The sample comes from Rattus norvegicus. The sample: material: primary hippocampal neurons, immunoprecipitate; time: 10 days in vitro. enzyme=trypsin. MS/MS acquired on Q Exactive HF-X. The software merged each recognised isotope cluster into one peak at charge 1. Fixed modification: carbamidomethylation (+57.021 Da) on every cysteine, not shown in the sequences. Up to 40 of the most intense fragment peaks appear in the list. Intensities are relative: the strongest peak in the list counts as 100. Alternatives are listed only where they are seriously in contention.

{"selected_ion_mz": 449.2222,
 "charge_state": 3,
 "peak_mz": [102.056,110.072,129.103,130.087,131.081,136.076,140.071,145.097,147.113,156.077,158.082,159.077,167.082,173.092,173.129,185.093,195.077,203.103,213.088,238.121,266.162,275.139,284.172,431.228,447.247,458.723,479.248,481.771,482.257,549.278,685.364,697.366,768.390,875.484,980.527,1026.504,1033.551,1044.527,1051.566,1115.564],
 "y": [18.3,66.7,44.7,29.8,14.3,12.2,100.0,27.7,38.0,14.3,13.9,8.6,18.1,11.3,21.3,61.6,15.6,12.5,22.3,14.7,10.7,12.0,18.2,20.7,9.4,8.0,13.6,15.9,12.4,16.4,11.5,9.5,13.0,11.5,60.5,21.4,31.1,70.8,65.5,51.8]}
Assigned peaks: 147.11 (y1+ +K) | 284.17 (y2+ +H) | 479.25 (y7++) | 1044.53 (y8+ +S) | 1115.56 (y9+ +A) | 129.10 (y1-H2O+) | 130.09 (y1-NH3+) | 266.16 (y2-H2O+) | 980.53 (y8-CH4SO+) | 1051.57 (y9-CH4SO+) | 549.28 (y9-H2O++) | 213.09 (b2-H2O+) | 102.06 (a1+) | 203.10 (a2+) | 110.07 (immonium H)
Best candidate: ETASLRQEM(ox)HK (prob. 99%)
PTMs: oxidation on M9
Elemental formula: C54H92N18O20S
Explained intensity: 51%
Backbone bonds with an ion: 5 of 10
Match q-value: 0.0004
Protein: Apolipoprotein A-I (APOA1, P15497)
Protein positions: 101-111
Order not fixed by the main ion series: E1-T2, L5-M9